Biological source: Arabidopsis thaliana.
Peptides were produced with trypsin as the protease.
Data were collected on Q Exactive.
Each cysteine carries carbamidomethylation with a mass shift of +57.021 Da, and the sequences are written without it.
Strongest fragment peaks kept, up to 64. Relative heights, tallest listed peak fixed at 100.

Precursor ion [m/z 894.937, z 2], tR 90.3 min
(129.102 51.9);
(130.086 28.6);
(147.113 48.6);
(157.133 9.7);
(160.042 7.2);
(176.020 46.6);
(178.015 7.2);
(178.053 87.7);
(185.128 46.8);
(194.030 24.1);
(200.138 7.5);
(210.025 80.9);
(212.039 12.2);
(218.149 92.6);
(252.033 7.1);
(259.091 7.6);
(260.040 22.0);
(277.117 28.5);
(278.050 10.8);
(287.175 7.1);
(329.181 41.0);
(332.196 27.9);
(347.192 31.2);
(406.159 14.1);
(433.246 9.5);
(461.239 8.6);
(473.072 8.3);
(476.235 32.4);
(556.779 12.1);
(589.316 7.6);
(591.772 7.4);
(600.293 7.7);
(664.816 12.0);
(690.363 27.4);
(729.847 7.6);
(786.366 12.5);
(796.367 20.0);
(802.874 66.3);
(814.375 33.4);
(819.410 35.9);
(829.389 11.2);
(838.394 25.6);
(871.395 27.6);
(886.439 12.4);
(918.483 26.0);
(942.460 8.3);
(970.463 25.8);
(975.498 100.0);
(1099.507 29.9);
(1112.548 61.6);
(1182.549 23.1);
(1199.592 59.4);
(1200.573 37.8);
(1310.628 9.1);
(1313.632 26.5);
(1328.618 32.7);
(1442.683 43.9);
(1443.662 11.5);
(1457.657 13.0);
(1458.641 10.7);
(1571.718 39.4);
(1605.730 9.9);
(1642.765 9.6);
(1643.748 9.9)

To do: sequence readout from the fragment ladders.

The neutral mass is 1787.859 Da for the 2+ precursor at m/z 894.937.

y fragments, read from the C-terminus, starting with one water and one proton (19.018):
y1 147.113: +128.095 = K
y2 218.149: +71.036 = A
y3 347.192: +129.043 = E
y4 476.235: +129.043 = E
y5 589.316: +113.081 = L/I
y6 690.363: +101.047 = T
y7 819.410: +129.047 = E
y8 918.483: +99.073 = V
y9 975.498: +57.015 = G
y10 1112.548: +137.050 = H
y11 1199.592: +87.044 = S
y12 1328.618: +129.026 = E
y13 1457.657: +129.039 = E
Delta (MH+ - last y): 331.21 = a gap, left open

Take a proton (1.007) as the start and read the b series from the N-terminus:
b2 185.128: +184.121 = a gap (could be A + L/I, in either order)
b3 332.196: +147.068 = F
b4 461.239: +129.043 = E
b? 814.375: +353.136 = a gap, left open
b? 871.395: +57.020 = G
b? 970.463: +99.068 = V
b? 1099.507: +129.044 = E
b? 1313.632: +214.125 = a gap (could be L/I + T, in either order)
b? 1442.683: +129.051 = E
b? 1571.718: +129.035 = E
b? 1642.765: +71.047 = A
Last b -> MH+ - H2O (whole peptide): 128.09 = K

Sequence with mass gaps: [gap 184.121]FEESHGVETLEEAK. Each L may be isoleucine.

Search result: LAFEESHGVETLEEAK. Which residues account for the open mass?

- LA: calculated 184.121, observed 184.121
The peptide's calculated mass is 1787.858 Da.

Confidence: 99%
Fragment assignments: y1-H2O (129.102) | y1-NH3 (130.086) | y1 (147.113) | a2 (157.133) | b2 (185.128) | y2-H2O (200.138) | y2 (218.149) | int(EE) (259.091) | int(FE) (277.117) | y3-H2O (329.181) | b3 (332.196) | y3 (347.192) | int(FEE) (406.159) | a4 (433.246) | b4 (461.239) | y4 (476.235) | y10++ (556.779) | y5 (589.316) | b11-H2O++ (591.772) | y11++ (600.293) | y12++ (664.816) | y6 (690.363) | b14++ (786.366) | b7-H2O (796.367) | y14++ (802.874) | b7 (814.375) | y7 (819.410) | y15-H2O++ (829.389) | y15++ (838.394) | b8 (871.395) | y8 (918.483) | a9 (942.460) | b9 (970.463) | y9 (975.498) | b10 (1099.507) | y10 (1112.548) | b11-H2O (1182.549) | y11 (1199.592) | y12-H2O (1310.628) | b12 (1313.632) | y12 (1328.618) | b13 (1442.683) | y13 (1457.657) | b14 (1571.718) | b15 (1642.765)